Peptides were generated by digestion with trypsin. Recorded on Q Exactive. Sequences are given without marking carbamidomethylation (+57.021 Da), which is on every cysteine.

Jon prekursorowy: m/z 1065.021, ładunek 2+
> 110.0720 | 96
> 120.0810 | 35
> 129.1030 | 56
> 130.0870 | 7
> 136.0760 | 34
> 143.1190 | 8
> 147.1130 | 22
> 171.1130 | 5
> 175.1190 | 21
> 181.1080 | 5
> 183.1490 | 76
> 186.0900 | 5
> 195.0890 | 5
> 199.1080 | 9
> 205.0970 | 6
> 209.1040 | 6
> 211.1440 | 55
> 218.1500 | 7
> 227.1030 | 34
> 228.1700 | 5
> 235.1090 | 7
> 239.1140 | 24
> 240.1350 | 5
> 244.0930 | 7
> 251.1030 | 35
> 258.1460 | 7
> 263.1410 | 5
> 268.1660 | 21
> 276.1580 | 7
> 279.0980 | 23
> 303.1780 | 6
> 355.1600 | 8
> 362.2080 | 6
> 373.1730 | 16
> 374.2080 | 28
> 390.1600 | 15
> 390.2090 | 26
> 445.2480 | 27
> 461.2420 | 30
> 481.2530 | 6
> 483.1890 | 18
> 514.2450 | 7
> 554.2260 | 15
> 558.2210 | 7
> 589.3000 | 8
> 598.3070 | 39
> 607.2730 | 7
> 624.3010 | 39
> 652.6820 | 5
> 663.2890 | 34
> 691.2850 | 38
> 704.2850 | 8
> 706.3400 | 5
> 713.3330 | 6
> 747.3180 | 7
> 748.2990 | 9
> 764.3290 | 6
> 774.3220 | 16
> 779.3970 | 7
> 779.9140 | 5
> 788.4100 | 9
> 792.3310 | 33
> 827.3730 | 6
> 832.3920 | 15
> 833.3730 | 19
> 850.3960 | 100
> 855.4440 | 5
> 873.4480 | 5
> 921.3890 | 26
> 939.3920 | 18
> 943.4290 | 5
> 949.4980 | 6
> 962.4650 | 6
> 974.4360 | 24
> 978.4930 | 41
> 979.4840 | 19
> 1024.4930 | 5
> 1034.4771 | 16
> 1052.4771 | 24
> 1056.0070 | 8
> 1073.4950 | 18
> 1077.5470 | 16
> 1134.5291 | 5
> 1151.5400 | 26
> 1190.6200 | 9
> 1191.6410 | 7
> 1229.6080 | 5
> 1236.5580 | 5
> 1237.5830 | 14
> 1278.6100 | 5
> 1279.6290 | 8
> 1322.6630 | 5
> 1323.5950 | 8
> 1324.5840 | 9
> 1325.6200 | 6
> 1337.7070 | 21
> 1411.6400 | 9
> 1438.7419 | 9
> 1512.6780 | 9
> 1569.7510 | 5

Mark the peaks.
* 110.0720 = imm. H
* 120.0810 = imm. F
* 129.1030 = y_1-18
* 130.0870 = y_1-17
* 136.0760 = imm. Y
* 147.1130 = y_1
* 181.1080 = AH-28 internal
* 199.1080 = PE-28 internal
* 205.0970 = FG internal
* 209.1040 = AH internal
* 227.1030 = PE internal
* 228.1700 = VK internal
* 235.1090 = YA internal
* 239.1140 = HT internal
* 244.0930 = NE internal
* 251.1030 = a_2
* 258.1460 = y_2-18
* 276.1580 = y_2
* 279.0980 = b_2
* 362.2080 = TFL internal
* 373.1730 = y_3-17
* 461.2420 = y_4
* 483.1890 = b_4
* 554.2260 = b_5
* 607.2730 = y_5-17
* 624.3010 = y_5
* 663.2890 = a_6
* 691.2850 = b_6
* 704.2850 = PEYANE internal
* 774.3220 = b_7-18
* 779.3970 = y_13-18^2+
* 779.9140 = y_13-17^2+
* 788.4100 = y_13^2+
* 792.3310 = b_7
* 832.3920 = y_7-18
* 833.3730 = y_7-17
* 850.3960 = y_7
* 921.3890 = b_8-18
* 939.3920 = b_8
* 978.4930 = y_8
* 1024.4930 = a_9
* 1034.4771 = b_9-18
* 1052.4771 = b_9
* 1056.0070 = prec-18^2+
* 1077.5470 = y_9
* 1151.5400 = b_10
* 1190.6200 = y_10
* 1279.6290 = b_11
* 1337.7070 = y_11
* 1438.7419 = y_12

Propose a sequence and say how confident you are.
DYFGAHTFLVKPEYANEK, confident

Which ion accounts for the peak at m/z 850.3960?
Assignment for m/z 850.3960: y_7, i.e. the last 7 residues (PEYANEK), charge 1+.

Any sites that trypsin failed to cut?
There are none.

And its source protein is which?
6-phosphogluconate dehydrogenase, decarboxylating (ppm-2, Q7SFZ4), residues 450 to 467.